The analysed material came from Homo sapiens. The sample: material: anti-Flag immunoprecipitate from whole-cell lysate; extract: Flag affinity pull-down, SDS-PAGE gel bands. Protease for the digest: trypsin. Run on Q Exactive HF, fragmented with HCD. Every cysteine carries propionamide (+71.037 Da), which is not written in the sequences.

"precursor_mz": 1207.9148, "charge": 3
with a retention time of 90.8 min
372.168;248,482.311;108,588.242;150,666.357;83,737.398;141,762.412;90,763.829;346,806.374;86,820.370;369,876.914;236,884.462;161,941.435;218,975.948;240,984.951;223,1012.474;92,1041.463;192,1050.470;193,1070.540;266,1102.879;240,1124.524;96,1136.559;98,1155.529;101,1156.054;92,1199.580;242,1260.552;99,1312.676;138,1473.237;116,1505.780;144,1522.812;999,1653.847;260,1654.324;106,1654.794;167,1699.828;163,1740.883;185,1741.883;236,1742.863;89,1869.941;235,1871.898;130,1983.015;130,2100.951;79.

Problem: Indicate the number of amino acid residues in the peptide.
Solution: The peptide has 30 residues.

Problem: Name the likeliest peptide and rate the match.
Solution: SHFTDKETGQEHELIESMPLLEWFANNYKK - high, 99%

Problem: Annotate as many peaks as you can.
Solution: 372.168 is b3 | 588.242 is b5 | 666.357 is y5 | 737.398 is y6 | 763.829 is b13++ | 820.370 is b14++ | 876.914 is b15++ | 884.462 is y7 | 941.435 is b16++ | 975.948 is b17-H2O++ | 984.951 is b17++ | 1041.463 is b18-H2O++ | 1050.470 is b18++ | 1070.540 is y8 | 1155.529 is b20++ | 1199.580 is y9 | 1260.552 is b11 | 1312.676 is y10 | 1505.780 is y12-NH3 | 1522.812 is y12 | 1653.847 is y13 | 1740.883 is y14 | 1741.883 is y14 isotope | 1869.941 is y15 | 1983.015 is y16

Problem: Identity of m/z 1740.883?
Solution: The peak at m/z 1740.883 comes from y14, that is, the last 14 residues (SMPLLEWFANNYKK), charge 1+.

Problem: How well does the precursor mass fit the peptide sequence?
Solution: Theoretical m/z = 1207.9155, thus error = -0.6 ppm.

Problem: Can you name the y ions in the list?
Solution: y5, y6, y7, y8, y9, y10, y12, y13, y14, y15 and y16.